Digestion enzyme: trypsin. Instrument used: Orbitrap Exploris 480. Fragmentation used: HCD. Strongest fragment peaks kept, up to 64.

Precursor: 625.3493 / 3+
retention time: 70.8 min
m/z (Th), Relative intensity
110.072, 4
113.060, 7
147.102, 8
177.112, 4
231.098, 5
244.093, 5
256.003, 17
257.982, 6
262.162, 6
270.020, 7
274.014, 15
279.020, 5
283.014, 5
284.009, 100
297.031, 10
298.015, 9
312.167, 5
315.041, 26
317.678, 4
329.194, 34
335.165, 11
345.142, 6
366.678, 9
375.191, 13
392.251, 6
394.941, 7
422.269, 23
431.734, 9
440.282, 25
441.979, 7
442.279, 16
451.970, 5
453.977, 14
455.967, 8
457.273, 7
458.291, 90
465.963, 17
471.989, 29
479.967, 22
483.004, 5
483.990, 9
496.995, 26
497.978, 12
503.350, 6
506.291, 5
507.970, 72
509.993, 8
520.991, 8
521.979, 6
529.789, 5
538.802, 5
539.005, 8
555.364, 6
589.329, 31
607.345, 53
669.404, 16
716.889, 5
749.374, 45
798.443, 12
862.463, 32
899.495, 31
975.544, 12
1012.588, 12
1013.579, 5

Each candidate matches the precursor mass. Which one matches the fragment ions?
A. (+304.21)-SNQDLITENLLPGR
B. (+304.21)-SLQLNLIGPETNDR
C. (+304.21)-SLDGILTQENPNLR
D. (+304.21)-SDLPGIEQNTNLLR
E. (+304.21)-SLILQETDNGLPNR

Candidate A, (+304.21)-SNQDLITENLLPGR. b and y ions matched in the spectrum: 12 for A, 1 for B, 1 for C, 1 for D and 1 for E.

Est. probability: 0.99
Annotated peaks: 329.19 -> y(3), 442.28 -> y(4), 555.36 -> y(5), 669.40 -> y(6), 798.44 -> y(7), 899.50 -> y(8), 1012.59 -> y(9), 392.25 -> b(1), 506.29 -> b(2), 749.37 -> b(4), 862.46 -> b(5), 975.54 -> b(6), 312.17 -> y(3)-NH3, 345.14 -> internal TEN, 457.27 -> internal LITE, 1013.58 -> y(9) M+1